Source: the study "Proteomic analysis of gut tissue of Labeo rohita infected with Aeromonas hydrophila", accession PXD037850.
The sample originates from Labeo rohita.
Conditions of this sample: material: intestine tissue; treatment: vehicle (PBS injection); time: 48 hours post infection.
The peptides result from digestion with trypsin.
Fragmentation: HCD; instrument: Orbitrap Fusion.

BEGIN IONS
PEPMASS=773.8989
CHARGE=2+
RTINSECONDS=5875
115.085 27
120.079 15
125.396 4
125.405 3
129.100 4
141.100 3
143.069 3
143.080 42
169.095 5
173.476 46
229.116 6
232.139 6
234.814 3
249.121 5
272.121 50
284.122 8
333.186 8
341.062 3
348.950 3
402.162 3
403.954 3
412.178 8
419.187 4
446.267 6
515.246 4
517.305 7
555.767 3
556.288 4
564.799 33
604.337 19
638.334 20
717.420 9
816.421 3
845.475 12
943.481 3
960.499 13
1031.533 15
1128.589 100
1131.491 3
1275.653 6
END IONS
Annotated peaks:
232.139	y2 +GR
333.186	y3 +T
446.267	y4 +L
517.305	y5 +A
604.337	y6 +S
717.420	y7 +L
845.475	y8 +Q
960.499	y9 +D
1031.533	y10 +A
1128.589	y11 +P
564.799	y11(2+)
1275.653	y12 +F
638.334	y12(2+)
143.080	b1 +(carb)-V
272.121	b2 +E
419.187	b3 +F
943.481	y9-NH3
556.288	y11-NH3(2+)
115.085	a1
141.100	int. PA-CO
169.095	int. PA
284.122	int. PAD
412.178	int. PADQ
120.079	imm F
Top hit: (carb)-VEFPADQLSALTGR
Match probability: 75%